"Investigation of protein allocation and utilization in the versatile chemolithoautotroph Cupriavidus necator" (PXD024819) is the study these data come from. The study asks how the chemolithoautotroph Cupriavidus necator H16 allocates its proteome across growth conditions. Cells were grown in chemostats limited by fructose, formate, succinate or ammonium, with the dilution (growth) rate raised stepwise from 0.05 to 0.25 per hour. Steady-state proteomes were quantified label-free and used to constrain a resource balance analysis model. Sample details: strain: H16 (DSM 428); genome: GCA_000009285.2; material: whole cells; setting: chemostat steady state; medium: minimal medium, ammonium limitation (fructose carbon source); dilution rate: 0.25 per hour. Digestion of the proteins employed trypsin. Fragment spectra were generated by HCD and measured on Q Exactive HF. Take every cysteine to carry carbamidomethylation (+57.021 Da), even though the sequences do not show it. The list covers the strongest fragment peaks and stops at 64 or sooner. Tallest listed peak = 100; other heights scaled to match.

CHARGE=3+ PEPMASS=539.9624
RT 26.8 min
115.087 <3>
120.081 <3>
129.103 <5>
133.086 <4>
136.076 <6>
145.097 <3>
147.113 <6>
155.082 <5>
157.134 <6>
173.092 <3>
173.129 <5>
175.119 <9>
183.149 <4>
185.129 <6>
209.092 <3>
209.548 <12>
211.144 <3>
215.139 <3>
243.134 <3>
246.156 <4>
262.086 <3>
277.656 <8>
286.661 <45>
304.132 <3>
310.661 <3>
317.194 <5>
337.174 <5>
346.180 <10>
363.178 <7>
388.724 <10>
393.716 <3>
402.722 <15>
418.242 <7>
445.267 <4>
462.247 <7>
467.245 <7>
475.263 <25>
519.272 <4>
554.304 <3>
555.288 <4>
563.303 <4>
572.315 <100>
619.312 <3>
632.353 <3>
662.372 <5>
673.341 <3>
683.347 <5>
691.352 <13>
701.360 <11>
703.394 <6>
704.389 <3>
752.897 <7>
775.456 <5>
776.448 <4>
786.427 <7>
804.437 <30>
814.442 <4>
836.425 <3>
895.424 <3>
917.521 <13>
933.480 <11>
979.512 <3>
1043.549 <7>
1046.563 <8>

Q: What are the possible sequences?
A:
  IPAGHVGTALEPGTAAR	0.99

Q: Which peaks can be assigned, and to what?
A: y(1) +R 175.12, y(2) +A 246.16, y(3) +A 317.19, y(4) +T 418.24, y(5) +G 475.26, y(6) +P 572.32, y(6)²⁺ 286.66, y(7) +E 701.36, y(8) +L 814.44, y(11) +GTA 1043.55, y(16)²⁺ 752.90, b(2) +IP 211.14, b(7) 632.35, b(9) +TA 804.44, b(9)²⁺ 402.72, b(10) +L 917.52, b(11) +E 1046.56, y(6)-H2O 554.30, y(6)-NH3 555.29, y(6)-H2O²⁺ 277.66, y(7)-H2O 683.35, b(9)-H2O 786.43, b(9)-H2O²⁺ 393.72, b(12)-H2O²⁺ 563.30, a(2) 183.15, internal TA-CO 145.10, internal PG 155.08, internal AL-CO 157.13, internal TA 173.09, internal AL 185.13, internal LE-CO 215.14, internal LE 243.13, internal PAGH 363.18, internal PAGHV 462.25, internal PAGHVG 519.27